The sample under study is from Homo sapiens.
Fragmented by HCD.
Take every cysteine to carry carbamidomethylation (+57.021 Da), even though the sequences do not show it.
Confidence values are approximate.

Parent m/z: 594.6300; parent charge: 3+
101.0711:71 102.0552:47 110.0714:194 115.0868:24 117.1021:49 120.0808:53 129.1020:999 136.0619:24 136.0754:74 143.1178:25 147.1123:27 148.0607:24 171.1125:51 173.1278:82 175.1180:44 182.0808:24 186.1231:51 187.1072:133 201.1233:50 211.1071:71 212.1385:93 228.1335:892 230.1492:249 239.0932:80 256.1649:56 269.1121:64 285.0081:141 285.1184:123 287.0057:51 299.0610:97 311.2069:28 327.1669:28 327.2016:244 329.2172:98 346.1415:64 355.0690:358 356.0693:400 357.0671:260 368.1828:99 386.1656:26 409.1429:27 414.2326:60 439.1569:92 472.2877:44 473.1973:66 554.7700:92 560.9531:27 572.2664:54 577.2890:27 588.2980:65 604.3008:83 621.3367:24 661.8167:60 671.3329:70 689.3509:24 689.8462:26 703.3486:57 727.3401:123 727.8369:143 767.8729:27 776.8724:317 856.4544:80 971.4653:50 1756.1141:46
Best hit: TKVMDVHDGKVVSTHE
Certainty: high, 99%
Calculated monoisotopic mass: 1780.8778 Da
Error: -5.4 ppm
Protein match: Keratin, type I cytoskeletal 14 (KRT14, P02533)
Species: Homo sapiens
Peak identities: 148.0607 (y1+) | 285.1184 (y2+) | 386.1656 (y3+) | 473.1973 (y4+) | 572.2664 (y5+) | 671.3329 (y6+) | 856.4544 (y8+) | 554.7700 (y10++) | 604.3008 (y11++) | 661.8167 (y12++) | 727.3401 (y13++) | 776.8724 (y14++) | 230.1492 (b2+) | 329.2172 (b3+) | 327.1669 (y6-H2O++) | 767.8729 (y14-H2O++) | 212.1385 (b2-H2O+) | 311.2069 (b3-H2O+) | 346.1415 (internal-VMD) | 102.0552 (immonium E) | 110.0714 (immonium H) | 727.8369 (y13++ isotope)